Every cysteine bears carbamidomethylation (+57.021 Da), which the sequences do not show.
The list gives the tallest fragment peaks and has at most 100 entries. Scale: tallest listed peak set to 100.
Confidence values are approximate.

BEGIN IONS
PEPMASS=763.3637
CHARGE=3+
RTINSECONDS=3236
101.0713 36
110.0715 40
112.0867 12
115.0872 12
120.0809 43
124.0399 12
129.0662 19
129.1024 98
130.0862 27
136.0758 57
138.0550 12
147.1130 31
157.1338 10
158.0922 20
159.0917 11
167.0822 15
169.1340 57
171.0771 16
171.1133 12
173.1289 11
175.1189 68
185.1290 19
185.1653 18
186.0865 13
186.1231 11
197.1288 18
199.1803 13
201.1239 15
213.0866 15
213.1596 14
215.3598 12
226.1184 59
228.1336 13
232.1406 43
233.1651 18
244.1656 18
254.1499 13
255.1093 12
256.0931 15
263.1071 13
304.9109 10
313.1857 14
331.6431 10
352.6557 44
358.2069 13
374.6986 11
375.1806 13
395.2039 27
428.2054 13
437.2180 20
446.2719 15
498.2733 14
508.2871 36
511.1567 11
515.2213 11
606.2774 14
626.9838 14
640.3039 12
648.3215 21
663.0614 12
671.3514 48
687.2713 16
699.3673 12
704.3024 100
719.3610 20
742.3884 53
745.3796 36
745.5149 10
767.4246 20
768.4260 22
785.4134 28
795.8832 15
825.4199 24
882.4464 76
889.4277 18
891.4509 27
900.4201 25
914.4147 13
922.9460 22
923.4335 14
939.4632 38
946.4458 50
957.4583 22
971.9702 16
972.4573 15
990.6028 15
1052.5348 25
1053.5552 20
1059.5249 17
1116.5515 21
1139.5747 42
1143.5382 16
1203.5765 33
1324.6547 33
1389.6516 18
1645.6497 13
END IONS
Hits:
* KAADM(+15.99)GNPVGQSGLGM(+15.99)AYLYGR	almost certain
Chemical formula: C97H154N28O32S2; Monoisotopic mass: 2287.0725 Da; Taxon: Homo sapiens; Neutral mass: 2287.069 Da; Residues whose order the peaks leave open: K1-N7, P8-V9, G10-Q11
Fragment annotation: 175.1189 [y1+ +R], 232.1406 [y2+ +G], 395.2039 [y3+ +Y], 508.2871 [y4+ +L], 671.3514 [y5+ +Y], 742.3884 [y6+ +A], 889.4277 [y7+ +M(+15.99)], 946.4458 [y8+ +G], 1059.5249 [y9+ +L], 1116.5515 [y10+ +G], 1203.5765 [y11+ +S], 704.3024 [b7+], 352.6557 [b7++], 900.4201 [b9+ +PV], 158.0922 [y1-NH3+], 825.4199 [y7-CH4SO+], 882.4464 [y8-CH4SO+], 254.1499 [b3-NH3+], 640.3039 [b7-CH4SO+], 687.2713 [b7-NH3+], 606.2774 [b13-H2O++], 228.1336 [GLG internal], 101.0713 [immonium Q], 112.0867 [immonium R-NH3], 136.0758 [immonium Y]

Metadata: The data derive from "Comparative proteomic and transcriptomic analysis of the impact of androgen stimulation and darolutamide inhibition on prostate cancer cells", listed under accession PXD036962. The sample was prepared from Homo sapiens. Androgen-sensitive VCaP prostate cancer cells were stimulated with the synthetic androgen R1881 and treated with the AR antagonist darolutamide, and profiled by label-free proteomics at two time points. The study compares protein responses with transcript responses to androgen stimulation and AR inhibition. Experimental condition: strain: VCaP; material: prostate cancer cell line. The proteins were cleaved with trypsin. Instrument: Q Exactive Plus (fragmentation by HCD).